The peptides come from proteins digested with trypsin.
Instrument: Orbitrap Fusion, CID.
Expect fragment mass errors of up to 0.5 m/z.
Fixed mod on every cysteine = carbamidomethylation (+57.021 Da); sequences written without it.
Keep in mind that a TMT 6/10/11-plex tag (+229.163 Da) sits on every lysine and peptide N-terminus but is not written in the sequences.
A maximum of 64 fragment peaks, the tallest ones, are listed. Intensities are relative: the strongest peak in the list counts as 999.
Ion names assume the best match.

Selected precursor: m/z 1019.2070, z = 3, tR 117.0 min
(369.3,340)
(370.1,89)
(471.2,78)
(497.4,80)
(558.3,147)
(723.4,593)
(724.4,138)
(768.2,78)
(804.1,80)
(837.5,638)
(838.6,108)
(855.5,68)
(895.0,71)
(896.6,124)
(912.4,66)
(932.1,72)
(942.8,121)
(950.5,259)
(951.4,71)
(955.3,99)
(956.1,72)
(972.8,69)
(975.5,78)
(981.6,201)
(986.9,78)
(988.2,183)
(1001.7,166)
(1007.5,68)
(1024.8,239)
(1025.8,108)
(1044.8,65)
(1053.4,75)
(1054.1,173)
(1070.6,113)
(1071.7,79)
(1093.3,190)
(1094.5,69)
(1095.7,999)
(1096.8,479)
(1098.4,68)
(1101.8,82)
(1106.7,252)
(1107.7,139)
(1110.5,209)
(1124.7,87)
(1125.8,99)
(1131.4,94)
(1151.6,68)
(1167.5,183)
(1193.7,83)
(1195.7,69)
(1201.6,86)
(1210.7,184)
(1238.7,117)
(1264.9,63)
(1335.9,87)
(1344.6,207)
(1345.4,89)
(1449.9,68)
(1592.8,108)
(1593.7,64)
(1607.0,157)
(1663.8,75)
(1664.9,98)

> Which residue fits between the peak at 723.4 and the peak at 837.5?
It works out to 114.1, which fits asparagine (N) (residue mass 114.0).

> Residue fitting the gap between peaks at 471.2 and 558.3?
Measured gap 87.1 versus residue mass 87.0: a match to serine (S).

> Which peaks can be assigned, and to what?
369.3: y3, 497.4: y4, 723.4: y6, 837.5: y7, 950.5: y8, 1106.7: y10, 1193.7: y11, 1264.9: y12, 1449.9: y15, 1101.8: y23^2, 471.2: b2, 558.3: b3, 1024.8: b8, 1095.7: b9, 1607.0: b14, 804.1: b14^2, 1663.8: b15, 896.6: b17^2, 932.1: b18^2, 975.5: b19^2, 1110.5: b22^2, 1167.5: b23^2, 1344.6: b26^2, 895.0: y18-H2O^2, 1044.8: b21-H2O^2, 370.1: y3 iso1, 724.4: y6 iso1, 838.6: y7 iso1, 951.4: y8 iso1, 1025.8: b8 iso1, 1096.8: b9 iso1, 1107.7: y10 iso1

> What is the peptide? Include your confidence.
1) QISPQAGLAPGDEIGGAASGVINPEQPPR - 0.99

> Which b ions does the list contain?
b2, b3, b8, b9, b14, b15, b17, b18, b19, b22, b23 and b26.

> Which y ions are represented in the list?
y3, y4, y6, y7, y8, y10, y11, y12, y15 and y23.